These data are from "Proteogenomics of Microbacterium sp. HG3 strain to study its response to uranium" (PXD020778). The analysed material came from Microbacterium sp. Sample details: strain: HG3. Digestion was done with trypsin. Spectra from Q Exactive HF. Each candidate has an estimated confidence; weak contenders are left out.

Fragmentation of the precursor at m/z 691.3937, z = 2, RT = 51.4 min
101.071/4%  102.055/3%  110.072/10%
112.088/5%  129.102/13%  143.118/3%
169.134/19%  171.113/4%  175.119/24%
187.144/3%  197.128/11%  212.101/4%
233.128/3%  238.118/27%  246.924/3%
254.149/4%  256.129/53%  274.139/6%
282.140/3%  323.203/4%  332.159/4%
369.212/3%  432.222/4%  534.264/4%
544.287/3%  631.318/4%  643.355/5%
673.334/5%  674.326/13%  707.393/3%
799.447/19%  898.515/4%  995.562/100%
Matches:
1) ATTIPVGVVTGGGPR (high)
Formula: C60H104N18O19
Precursor mass error: +0.2 ppm
Bond coverage: 7 of 14
Precursor neutral mass: 1380.773 Da
Order not fixed by the main ion series: A1-T3, G7-V8, T10-P14
Fragment annotation: 112.088 [Imm-R-NH3]; 169.134 [internal PV-CO]; 175.119 [y1]; 197.128 [internal PV]; 254.149 [internal PVG]; 256.129 [b3-H2O]; 274.139 [b3]; 369.212 [b4-H2O]; 544.287 [y6]; 643.355 [y7]; 799.447 [y9]; 898.515 [y10]; 995.562 [y11]